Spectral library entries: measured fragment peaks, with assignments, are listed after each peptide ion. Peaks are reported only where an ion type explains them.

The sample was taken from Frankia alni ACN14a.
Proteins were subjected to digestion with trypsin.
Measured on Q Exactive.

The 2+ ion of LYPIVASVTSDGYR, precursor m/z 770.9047
#1 136.076: I = 320 <Y immonium>
#2 175.119: I = 131 <y_1>
#3 183.149: I = 1000 <int PI-CO>
#4 211.144: I = 817 <int PI>
#5 249.160: I = 347 <a_2>
#6 277.155: I = 184 <b_2>
#7 310.212: I = 375 <int PIV>
#8 374.208: I = 95 <b_3>
#9 381.249: I = 147 <int PIVA>
#10 395.204: I = 395 <y_3>
#11 468.284: I = 39 <int PIVAS>
#12 597.264: I = 104 <y_5>
#13 632.830: I = 114 <y_12^2>
#14 698.310: I = 323 <y_6>
#15 797.378: I = 188 <y_7>
#16 884.412: I = 517 <y_8>
#17 955.449: I = 839 <y_9>
#18 1036.504: I = 38 <y_10-H2O>
#19 1054.517: I = 876 <y_10>
#20 1167.602: I = 150 <y_11>
#21 1264.654: I = 344 <y_12>
Confidence in the match: secure, 99%